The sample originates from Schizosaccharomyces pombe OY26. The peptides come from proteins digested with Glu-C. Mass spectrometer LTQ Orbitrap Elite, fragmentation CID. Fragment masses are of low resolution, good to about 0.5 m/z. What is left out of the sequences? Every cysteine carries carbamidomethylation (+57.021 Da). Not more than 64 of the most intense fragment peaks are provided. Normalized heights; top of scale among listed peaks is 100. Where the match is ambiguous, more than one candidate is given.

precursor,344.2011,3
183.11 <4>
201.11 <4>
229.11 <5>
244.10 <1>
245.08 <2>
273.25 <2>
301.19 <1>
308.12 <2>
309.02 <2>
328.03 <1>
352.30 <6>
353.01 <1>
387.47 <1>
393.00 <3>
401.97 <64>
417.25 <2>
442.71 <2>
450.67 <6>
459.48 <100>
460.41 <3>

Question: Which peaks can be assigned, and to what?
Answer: y3 +LRE (417.25) | y5++ +AK (309.02) | y6++ +S (352.30) | y7++ +V (401.97) | y8++ +D (459.48) | b2 +LD (229.11) | a2 (201.11)

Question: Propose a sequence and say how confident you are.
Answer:
  LDVSAKLRE 0.99